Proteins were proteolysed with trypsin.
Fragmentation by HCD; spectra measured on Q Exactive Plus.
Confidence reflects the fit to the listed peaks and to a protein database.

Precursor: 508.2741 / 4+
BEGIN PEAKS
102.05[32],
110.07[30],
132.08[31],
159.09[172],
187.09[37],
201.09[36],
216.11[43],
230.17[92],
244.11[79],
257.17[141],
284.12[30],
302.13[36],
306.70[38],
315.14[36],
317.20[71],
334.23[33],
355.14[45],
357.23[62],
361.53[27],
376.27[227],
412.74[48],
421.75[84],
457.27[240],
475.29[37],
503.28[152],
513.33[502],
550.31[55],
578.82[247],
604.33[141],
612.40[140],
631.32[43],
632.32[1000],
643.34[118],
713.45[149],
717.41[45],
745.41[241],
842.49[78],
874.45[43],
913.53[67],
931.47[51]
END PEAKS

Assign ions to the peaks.
  376.27 y1 +K[+229.1629]
  513.33 y2 +H
  257.17 y2++
  612.40 y3 +V
  306.70 y3++
  713.45 y4 +T
  357.23 y4++
  842.49 y5 +E
  421.75 y5++
  913.53 y6 +A
  457.27 y6++
  550.31 y7++ +W
  578.82 y8++ +G
  643.34 y9++ +E
  317.20 b1 +[+229.1629]-S
  503.28 b2 +W
  632.32 b3 +E
  745.41 b4 +I
  874.45 b5 +E
  931.47 b6 +G
  412.74 y5-H2O++
  475.29 a2
  604.33 a3
  717.41 a4
  201.09 int. AE
  216.11 int. GW-CO
  244.11 int. GW
  284.12 int. AET-H2O
  302.13 int. AET
  315.14 int. GWA
  102.05 Imm-E
  110.07 Imm-H
  159.09 Imm-W
  230.17 tag ion

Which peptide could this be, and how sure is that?
[+229.1629]-SWEIEGWAETVHK[+229.1629], 99%

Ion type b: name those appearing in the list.
b1, b2, b3, b4, b5 and b6.

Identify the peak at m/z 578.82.
The identity of the m/z 578.82 peak is y8++: the last 8 residues (GWAETVHK), charge 2+.